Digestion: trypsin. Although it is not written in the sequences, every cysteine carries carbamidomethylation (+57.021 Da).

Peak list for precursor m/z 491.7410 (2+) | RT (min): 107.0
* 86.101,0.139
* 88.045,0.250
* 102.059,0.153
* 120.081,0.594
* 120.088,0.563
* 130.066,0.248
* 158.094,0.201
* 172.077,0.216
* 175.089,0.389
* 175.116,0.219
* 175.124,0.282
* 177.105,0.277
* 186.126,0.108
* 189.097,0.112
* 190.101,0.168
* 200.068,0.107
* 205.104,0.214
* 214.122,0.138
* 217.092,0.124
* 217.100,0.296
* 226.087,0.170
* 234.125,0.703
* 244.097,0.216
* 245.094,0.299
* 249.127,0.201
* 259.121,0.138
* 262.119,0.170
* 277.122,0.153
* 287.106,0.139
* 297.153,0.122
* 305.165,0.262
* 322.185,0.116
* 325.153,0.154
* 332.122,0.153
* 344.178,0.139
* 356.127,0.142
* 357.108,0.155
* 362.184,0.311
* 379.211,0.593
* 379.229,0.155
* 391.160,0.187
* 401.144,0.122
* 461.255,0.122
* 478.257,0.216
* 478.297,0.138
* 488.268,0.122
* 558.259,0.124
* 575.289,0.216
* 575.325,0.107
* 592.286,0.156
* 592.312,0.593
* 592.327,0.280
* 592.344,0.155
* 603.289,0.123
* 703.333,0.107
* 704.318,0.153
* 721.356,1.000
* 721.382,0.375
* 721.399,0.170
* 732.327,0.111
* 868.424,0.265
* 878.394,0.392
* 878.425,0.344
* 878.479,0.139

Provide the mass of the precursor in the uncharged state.
981.467 Da, found by subtracting 1.00728 from the m/z and multiplying the difference by 2.

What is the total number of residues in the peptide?
Its length is 8 residues.

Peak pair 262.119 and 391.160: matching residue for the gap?
The distance between the peaks is 129.041, which fits the residue mass of glutamate (E), 129.043.

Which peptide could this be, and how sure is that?
NFENVGFR
Posterior probability: 99%

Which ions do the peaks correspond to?
175.116 = y1, 322.185 = y2, 379.211 = y3, 592.327 = y5, 721.356 = y6, 868.424 = y7, 262.119 = b2, 391.160 = b3, 158.094 = y1-NH3, 305.165 = y2-NH3, 362.184 = y3-NH3, 461.255 = y4-NH3, 575.289 = y5-NH3, 245.094 = b2-NH3, 234.125 = a2, 120.081 = imm F

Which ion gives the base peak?
The ion y6 gives the peak at m/z 721.356; it corresponds to the last 6 residues (ENVGFR), charge 1+.

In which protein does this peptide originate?
Outer membrane beta-barrel protein HofG (B0X56_01745, A0ABD6QYH6, Helicobacter pylori), residues 281 to 288 (not unique: other genes encoding it, 16).